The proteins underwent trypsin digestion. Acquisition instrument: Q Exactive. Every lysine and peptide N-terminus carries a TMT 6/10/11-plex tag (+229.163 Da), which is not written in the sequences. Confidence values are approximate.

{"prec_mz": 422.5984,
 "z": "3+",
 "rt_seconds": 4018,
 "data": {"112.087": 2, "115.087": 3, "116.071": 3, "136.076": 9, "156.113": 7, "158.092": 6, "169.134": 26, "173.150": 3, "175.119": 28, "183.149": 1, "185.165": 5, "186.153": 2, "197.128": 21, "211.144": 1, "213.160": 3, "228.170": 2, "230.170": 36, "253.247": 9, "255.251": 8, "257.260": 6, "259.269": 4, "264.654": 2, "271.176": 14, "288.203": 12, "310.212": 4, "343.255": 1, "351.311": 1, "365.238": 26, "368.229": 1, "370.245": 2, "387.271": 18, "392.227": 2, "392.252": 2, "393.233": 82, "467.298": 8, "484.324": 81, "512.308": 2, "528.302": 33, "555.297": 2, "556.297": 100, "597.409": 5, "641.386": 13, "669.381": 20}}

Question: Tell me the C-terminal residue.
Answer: Arginine, i.e. R.

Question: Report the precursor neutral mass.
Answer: The value is 1264.773 Da, the product of (m/z − 1.00728) and 3.

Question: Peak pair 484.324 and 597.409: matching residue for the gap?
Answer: Observed difference: 113.085. Matching residue: leucine or isoleucine (L/I). Residue mass: 113.084.

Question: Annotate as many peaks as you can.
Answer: {"imm(R-NH3)": 112.087, "imm(Y)": 136.076, "y(1)-NH3": 158.092, "internal PV-CO": 169.134, "y(1)": 175.119, "internal LP-CO": 183.149, "internal VI-CO": 185.165, "internal PV": 197.128, "internal LP": 211.144, "internal VI": 213.160, "tag ion": 230.170, "y(2)-NH3": 271.176, "y(2)": 288.203, "internal LPV": 310.212, "a(1)": 365.238, "y(3)-NH3": 370.245, "y(3)": 387.271, "b(1)": 393.233, "y(4)-NH3": 467.298, "y(4)": 484.324, "a(2)": 528.302, "b(2)": 556.297, "y(5)": 597.409, "a(3)": 641.386, "b(3)": 669.381}

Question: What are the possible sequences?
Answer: YYILPVIR
Estimated confidence: 99%
Other possibilities: none